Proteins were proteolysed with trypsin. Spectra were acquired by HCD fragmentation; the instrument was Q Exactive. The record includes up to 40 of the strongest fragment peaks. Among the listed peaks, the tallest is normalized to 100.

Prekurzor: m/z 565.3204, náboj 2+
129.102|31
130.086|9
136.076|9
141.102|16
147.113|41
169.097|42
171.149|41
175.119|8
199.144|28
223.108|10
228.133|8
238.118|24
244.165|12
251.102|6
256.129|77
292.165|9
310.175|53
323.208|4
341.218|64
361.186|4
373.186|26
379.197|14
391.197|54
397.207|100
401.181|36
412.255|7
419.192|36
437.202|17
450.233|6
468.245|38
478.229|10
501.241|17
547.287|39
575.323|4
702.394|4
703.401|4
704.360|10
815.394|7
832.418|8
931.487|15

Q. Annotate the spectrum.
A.
y1 +K 147.113
y2 +P 244.165
y3 +P 341.218
y4 +A 412.255
y5 +Y 575.323
y6 +E 704.360
y7 +Q 832.418
y8 +V 931.487
b2 +VV 199.144
y1-H2O 129.102
y1-NH3 130.086
y3-H2O 323.208
y7-NH3 815.394
a2 171.149
imm(Y) 136.076

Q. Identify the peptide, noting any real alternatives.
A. VVVQEYAPPK
ID confidence: fairly confident, 90%

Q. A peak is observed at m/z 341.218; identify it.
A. The ion y3 accounts for m/z 341.218: the last 3 residues (PPK), charge 1+.

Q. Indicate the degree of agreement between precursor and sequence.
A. Referenced to the computed m/z of 565.3162, the error is +7.4 ppm.